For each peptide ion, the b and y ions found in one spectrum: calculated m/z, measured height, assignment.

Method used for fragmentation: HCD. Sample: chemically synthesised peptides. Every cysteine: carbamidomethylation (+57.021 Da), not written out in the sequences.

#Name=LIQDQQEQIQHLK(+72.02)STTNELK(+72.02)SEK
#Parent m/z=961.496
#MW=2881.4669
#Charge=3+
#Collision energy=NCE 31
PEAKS
147.113[272](y1+) 227.175[978](b2+) 276.155[281](y2+)
355.234[383](b3+) 363.187[849](y3+) 403.219[29](y6++)
470.261[346](b4+) 563.304[579](y4+) 598.320[94](b5+)
604.804[9](y10++) 676.388[184](y5+) 681.344[209](b11++)
726.378[121](b6+) 761.404[20](y12++) 805.430[287](y6+)
829.933[658](y13++) 855.421[25](b7+) 893.963[67](y14++)
919.473[352](y7+) 931.984[7](b15++) 950.505[406](y15++)
982.508[27](b16++) 1014.534[291](y16++) 1020.521[260](y8+)
1079.055[315](y17++) 1096.563[22](b9+) 1121.568[475](y9+)
1143.085[368](y18++) 1207.114[280](y19++) 1208.600[999](y10+)
1224.622[16](b10+) 1264.627[816](y20++) 1304.167[68](b21++)
1328.657[521](y21++) 1385.199[36](y22++) 1408.717[452](y11+)
1521.801[335](y12+) 1658.859[107](y13+) 1786.918[35](y14+)
$$$$

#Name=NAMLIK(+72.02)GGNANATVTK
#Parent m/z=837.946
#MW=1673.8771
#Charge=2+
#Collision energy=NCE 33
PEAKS
147.113[145](y1+) 186.087[274](b2+) 248.160[194](y2+)
317.128[999](b3+) 347.229[90](y3+) 430.212[499](b4+)
448.277[154](y4+) 519.314[128](y5+) 543.296[62](b5+)
566.801[80](y11++) 633.357[134](y6+) 704.394[66](y7+)
743.412[46](b6+) 818.437[66](y8+) 875.458[154](y9+)
932.480[960](y10+) 1132.596[855](y11+) 1245.680[326](y12+)
1358.764[157](y13+)
$$$$

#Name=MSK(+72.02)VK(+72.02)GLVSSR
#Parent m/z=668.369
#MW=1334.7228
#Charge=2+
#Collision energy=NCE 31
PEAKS
175.119[138](y1+) 219.080[52](b2+) 262.151[87](y2+)
349.183[303](y3+) 409.740[26](y7++) 419.196[390](b3+)
448.251[228](y4+) 459.274[44](y8++) 518.264[97](b4+)
559.332[191](y9++) 561.336[74](y5+) 602.848[2](y10++)
618.357[891](y6+) 718.380[27](b5+) 818.473[999](y7+)
888.486[13](b7+) 917.541[609](y8+) 1117.658[134](y9+)
1204.690[87](y10+)
$$$$

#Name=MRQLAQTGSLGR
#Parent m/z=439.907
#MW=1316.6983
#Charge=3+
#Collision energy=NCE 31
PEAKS
173.116[517](y3++) 175.119[827](y1+) 208.607[55](b3++)
216.632[11](y4++) 232.140[386](y2+) 265.149[104](b4++)
295.666[28](y6++) 300.668[96](b5++) 345.224[368](y3+)
364.697[100](b6++) 395.214[14](y8++) 415.221[157](b7++)
416.207[476](b3+) 432.257[618](y4+) 487.248[95](b9++)
489.278[999](y5+) 529.292[589](b4+) 590.326[776](y6+)
600.329[941](b5+) 718.384[201](y7+) 728.387[240](b6+)
789.421[44](y8+) 829.435[9](b7+) 886.456[9](b8+)
973.488[10](b9+)
$$$$

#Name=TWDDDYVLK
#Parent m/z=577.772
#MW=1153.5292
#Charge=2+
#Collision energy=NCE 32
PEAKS
147.113[514](y1+) 260.197[346](y2+) 288.134[378](b2+)
359.265[98](y3+) 403.161[35](b3+) 434.208[12](y7++)
522.329[130](y4+) 633.215[7](b5+) 637.356[57](y5+)
752.383[213](y6+) 867.409[999](y7+) 1053.489[113](y8+)
$$$$

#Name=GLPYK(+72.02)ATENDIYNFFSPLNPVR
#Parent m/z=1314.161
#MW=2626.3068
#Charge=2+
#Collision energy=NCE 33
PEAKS
171.113[23](b2+) 175.119[274](y1+) 268.166[149](b3+)
274.187[28](y2+) 371.240[572](y3+) 431.229[48](b4+)
485.283[240](y4+) 598.367[38](y5+) 631.345[155](b5+)
695.420[999](y6+) 702.382[113](b6+) 782.452[791](y7+)
929.520[546](y8+) 1076.589[472](y9+) 1161.542[35](b10+)
1190.632[694](y10+) 1353.695[966](y11+) 1466.779[543](y12+)
1581.806[337](y13+) 1695.849[424](y14+) 1824.891[250](y15+)
1925.939[478](y16+) 1996.976[473](y17+)
$$$$

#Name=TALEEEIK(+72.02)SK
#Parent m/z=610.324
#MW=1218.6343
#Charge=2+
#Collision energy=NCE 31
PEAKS
147.113[269](y1+) 173.092[999](b2+) 234.145[199](y2+)
286.176[189](b3+) 434.261[306](y3+) 493.756[5](b8++)
524.282[55](y8++) 544.261[11](b5+) 547.345[157](y4+)
673.304[11](b6+) 676.388[183](y5+) 786.388[6](b7+)
805.430[650](y6+) 934.473[634](y7+) 986.504[10](b8+)
1047.557[309](y8+) 1118.594[26](y9+)
$$$$

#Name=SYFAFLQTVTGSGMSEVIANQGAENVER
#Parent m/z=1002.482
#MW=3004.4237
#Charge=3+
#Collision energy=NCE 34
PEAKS
175.119[737](y1+) 251.103[301](b2+) 304.162[145](y2+)
398.171[402](b3+) 403.230[86](y3+) 469.208[298](b4+)
517.273[360](y4+) 616.277[123](b5+) 646.315[235](y5+)
729.361[106](b6+) 774.374[726](y7+) 902.433[266](y8+)
1016.476[443](y9+) 1087.513[999](y10+) 1200.597[572](y11+)
1299.665[117](y12+) 1304.637[113](y25++) 1428.708[92](y13+)
1515.740[107](y14+)
$$$$

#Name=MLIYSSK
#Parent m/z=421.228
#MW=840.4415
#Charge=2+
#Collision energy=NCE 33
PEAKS
147.113[999](y1+) 234.145[321](y2+) 245.132[189](b2+)
321.177[601](y3+) 484.240[493](y4+) 597.324[433](y5+)
710.408[252](y6+)
$$$$